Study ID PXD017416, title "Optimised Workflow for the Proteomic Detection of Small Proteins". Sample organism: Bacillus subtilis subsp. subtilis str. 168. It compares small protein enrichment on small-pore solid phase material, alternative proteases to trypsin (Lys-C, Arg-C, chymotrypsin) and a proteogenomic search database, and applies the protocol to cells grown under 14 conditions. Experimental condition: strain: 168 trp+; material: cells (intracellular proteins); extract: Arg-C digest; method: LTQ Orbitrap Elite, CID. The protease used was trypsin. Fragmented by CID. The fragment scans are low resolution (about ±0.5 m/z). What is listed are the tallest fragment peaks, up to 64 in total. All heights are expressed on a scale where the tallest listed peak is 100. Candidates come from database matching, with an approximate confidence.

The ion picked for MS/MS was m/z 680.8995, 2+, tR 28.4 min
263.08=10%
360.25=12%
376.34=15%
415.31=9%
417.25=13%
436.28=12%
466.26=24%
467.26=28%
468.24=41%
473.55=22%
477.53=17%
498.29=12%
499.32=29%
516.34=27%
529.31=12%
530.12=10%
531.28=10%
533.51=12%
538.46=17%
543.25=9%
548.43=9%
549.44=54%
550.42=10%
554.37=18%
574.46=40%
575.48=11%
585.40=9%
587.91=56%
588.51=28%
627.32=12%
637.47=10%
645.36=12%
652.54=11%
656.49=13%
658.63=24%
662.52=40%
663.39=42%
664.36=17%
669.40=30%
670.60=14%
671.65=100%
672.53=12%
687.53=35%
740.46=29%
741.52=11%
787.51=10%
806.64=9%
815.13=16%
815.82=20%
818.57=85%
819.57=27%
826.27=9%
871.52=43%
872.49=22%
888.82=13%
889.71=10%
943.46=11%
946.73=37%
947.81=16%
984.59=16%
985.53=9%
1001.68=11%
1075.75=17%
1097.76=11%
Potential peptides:
#1 SVVEKMITLGKR, very strong
Chemical formula: C59H109N17O17S | Bonds covered: 9 of 11 | From protein: Large ribosomal subunit protein bL17 (rplQ, P20277) | Position in protein: 42-53 | Taxon: Bacillus subtilis
Identified fragments:
263.08=10% = none
360.25=12% = y3
376.34=15% = none
415.31=9% = b4
417.25=13% = none
436.28=12% = none
466.26=24% = none
467.26=28% = none
468.24=41% = none
473.55=22% = y4
477.53=17% = none
498.29=12% = none
499.32=29% = none
516.34=27% = none
529.31=12% = none
530.12=10% = none
531.28=10% = none
533.51=12% = none
538.46=17% = y9^2
543.25=9% = none
548.43=9% = none
549.44=54% = none
550.42=10% = none
554.37=18% = none
574.46=40% = y5
575.48=11% = y5+i
585.40=9% = none
587.91=56% = y10^2
588.51=28% = none
627.32=12% = none
637.47=10% = y11^2
645.36=12% = none
652.54=11% = none
656.49=13% = b6-H2O
658.63=24% = none
662.52=40% = none
663.39=42% = none
664.36=17% = none
669.40=30% = none
670.60=14% = none
671.65=100% = prec-H2O^2
672.53=12% = none
687.53=35% = y6
740.46=29% = none
741.52=11% = none
787.51=10% = b7
806.64=9% = none
815.13=16% = none
815.82=20% = none
818.57=85% = y7
819.57=27% = y7+i
826.27=9% = none
871.52=43% = b8-NH3
872.49=22% = b8-NH3+i
888.82=13% = none
889.71=10% = none
943.46=11% = none
946.73=37% = y8
947.81=16% = y8+i
984.59=16% = b9-NH3
985.53=9% = b9-NH3+i
1001.68=11% = b9
1075.75=17% = y9
1097.76=11% = none